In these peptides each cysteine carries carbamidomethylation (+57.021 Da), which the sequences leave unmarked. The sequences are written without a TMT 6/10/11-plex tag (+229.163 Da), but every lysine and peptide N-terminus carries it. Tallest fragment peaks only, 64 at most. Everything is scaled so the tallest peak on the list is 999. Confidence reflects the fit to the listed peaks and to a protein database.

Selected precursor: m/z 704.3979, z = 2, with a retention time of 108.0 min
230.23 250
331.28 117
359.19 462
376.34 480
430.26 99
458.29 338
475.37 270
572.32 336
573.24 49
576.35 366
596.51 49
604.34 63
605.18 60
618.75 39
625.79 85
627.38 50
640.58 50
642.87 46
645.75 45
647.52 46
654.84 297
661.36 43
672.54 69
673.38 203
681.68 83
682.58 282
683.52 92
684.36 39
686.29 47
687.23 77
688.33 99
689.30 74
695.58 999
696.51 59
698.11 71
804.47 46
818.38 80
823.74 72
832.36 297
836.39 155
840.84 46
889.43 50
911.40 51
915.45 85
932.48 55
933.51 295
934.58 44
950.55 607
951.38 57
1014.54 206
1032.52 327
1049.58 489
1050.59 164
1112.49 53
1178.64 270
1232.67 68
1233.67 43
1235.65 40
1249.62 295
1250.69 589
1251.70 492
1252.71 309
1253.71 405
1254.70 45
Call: EVNEMTVK
Confidence in the match: firm
Monoisotopic mass: 1406.7845 Da
Error: -2.3 ppm
Bond coverage: 6 of 7
Precursor neutral mass: 1406.781 Da
Residues whose order the peaks leave open: E4-M5
Peak annotations:
230.23 250 "?"
331.28 117 "a1"
359.19 462 "b1"
376.34 480 "y1"
430.26 99 "a2"
458.29 338 "b2"
475.37 270 "y2"
572.32 336 "b3"
573.24 49 "b3 isotope"
576.35 366 "y3"
596.51 49 "?"
604.34 63 "?"
605.18 60 "?"
618.75 39 "?"
625.79 85 "?"
627.38 50 "?"
640.58 50 "?"
642.87 46 "?"
645.75 45 "?"
647.52 46 "?"
654.84 297 "?"
661.36 43 "?"
672.54 69 "?"
673.38 203 "a4"
681.68 83 "?"
682.58 282 "?"
683.52 92 "?"
684.36 39 "?"
686.29 47 "?"
687.23 77 "?"
688.33 99 "?"
689.30 74 "?"
695.58 999 "p-18^2+"
696.51 59 "?"
698.11 71 "?"
804.47 46 "a5"
818.38 80 "y5-18"
823.74 72 "?"
832.36 297 "b5"
836.39 155 "y5"
840.84 46 "?"
889.43 50 "?"
911.40 51 "?"
915.45 85 "b6-18"
932.48 55 "y6-18"
933.51 295 "b6 or y6-17"
934.58 44 "?"
950.55 607 "y6"
951.38 57 "y6 isotope"
1014.54 206 "b7-18"
1032.52 327 "b7"
1049.58 489 "y7"
1050.59 164 "y7 isotope"
1112.49 53 "?"
1178.64 270 "?"
1232.67 68 "?"
1233.67 43 "?"
1235.65 40 "?"
1249.62 295 "?"
1250.69 589 "?"
1251.70 492 "?"
1252.71 309 "?"
1253.71 405 "?"
1254.70 45 "?"

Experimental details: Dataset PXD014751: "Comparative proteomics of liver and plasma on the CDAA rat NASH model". Sample species: Rattus norvegicus. Sample details: strain: Han Wistar (RjHan:WI); time: 12 weeks on diet; diet: CDAA and CSAA animals mixed in one TMT plex. The sample was digested using trypsin. The mass spectrometer used was Orbitrap Fusion Lumos, with CID as the fragmentation method. Fragment tolerance: 0.5 m/z.